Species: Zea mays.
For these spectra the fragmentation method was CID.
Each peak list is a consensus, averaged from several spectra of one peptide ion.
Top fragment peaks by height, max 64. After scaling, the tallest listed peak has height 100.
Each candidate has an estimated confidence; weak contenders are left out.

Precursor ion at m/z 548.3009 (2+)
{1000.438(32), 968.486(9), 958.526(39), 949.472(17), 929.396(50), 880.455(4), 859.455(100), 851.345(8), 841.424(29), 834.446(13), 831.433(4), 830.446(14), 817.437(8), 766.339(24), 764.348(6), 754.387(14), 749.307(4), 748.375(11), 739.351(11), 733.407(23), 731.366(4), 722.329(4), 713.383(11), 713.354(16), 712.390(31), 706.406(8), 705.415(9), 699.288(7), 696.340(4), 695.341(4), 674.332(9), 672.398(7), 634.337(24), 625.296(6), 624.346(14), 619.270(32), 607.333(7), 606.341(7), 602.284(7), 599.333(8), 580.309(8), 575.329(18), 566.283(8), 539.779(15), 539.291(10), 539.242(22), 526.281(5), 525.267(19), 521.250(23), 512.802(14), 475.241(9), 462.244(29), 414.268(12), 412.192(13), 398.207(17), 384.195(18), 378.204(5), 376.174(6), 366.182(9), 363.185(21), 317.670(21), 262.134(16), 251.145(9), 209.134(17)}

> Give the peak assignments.
ion	m/z
a(2)+	209.134
HL internal	251.145
y(2)+	262.134
b(5)++	317.670
y(3)+	363.185
b(3)-H2O+	366.182
b(3)+	384.195
FHL internal	398.207
y(4)+	462.244
b(8)++	475.241
b(4)+	521.250
precursor-H2O++	539.291
precursor-NH3++	539.779
y(5)+	575.329
a(5)+	606.341
b(5)+	634.337
a(6)+	705.415
y(6)+	712.390
y(6)+ M+1	713.383
b(6)+	733.407
b(7)+	834.446
y(7)-H2O+	841.424
y(7)+	859.455
b(8)+	949.472
y(8)+	958.526

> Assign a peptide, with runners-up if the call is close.
HVFHLVTDK, probability 99%